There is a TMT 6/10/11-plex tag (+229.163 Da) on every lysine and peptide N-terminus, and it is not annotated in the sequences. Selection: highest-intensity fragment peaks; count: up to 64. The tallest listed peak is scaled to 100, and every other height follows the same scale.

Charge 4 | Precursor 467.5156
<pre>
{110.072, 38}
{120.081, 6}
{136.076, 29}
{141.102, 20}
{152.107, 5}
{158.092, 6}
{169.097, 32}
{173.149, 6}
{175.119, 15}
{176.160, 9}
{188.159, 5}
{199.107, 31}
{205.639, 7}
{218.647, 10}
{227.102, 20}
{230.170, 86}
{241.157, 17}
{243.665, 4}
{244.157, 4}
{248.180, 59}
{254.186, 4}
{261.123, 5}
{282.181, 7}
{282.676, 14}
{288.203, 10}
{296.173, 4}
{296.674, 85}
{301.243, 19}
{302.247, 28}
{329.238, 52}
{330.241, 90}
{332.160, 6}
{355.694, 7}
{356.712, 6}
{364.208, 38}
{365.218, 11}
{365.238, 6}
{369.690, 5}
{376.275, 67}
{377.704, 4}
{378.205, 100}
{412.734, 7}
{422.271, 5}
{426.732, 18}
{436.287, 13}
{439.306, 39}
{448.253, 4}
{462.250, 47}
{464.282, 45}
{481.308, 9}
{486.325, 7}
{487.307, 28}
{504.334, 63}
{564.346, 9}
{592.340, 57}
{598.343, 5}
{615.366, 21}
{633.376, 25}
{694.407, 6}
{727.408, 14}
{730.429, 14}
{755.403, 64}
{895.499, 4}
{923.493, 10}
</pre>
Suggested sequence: PHQYPALTPEQK (firm)
Molecular formula: C80[13C]8H137N19[15N]2O23 | Theoretical neutral mass: 1866.0405 Da | Error: -3.9 ppm | Cleavages seen: 9 of 11 | Protein match: Fructose-bisphosphate aldolase (ALDOA, A0A3Q2L254) | Neutral mass: 1866.033 Da
Ions assigned: [(378.205, "b(4)++"), (230.170, "whole tag"), (296.674, "b(3)++"), (376.275, "y(1)"), (755.403, "b(4)"), (504.334, "y(2)"), (592.340, "b(3)"), (462.250, "b(6)++"), (464.282, "b(2)"), (110.072, "imm H"), (169.097, "int PA"), (199.107, "int TP"), (136.076, "imm Y"), (487.307, "y(2)-NH3"), (633.376, "y(3)"), (615.366, "y(3)-H2O"), (141.102, "int PA-CO"), (227.102, "int PE"), (426.732, "b(5)++"), (730.429, "y(4)"), (727.408, "a(4)"), (436.287, "a(2)"), (923.493, "b(6)"), (564.346, "a(3)"), (486.325, "y(2)-H2O"), (282.181, "int PAL"), (356.712, "y(4)-H2O++"), (332.160, "int YPA"), (261.123, "int YP"), (369.690, "b(4)-NH3++"), (895.499, "a(6)"), (244.157, "y(2)-NH3++")]

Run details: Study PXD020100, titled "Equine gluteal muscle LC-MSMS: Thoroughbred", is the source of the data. The sample was taken from Equus caballus. Experimental condition: strain: Thoroughbred; material: gluteus medius muscle; mixed groups: 5 RER-susceptible and 5 control horses in one TMT11 multiplex. The proteins were cleaved with trypsin. Tandem mass spectra were obtained on Q Exactive HF.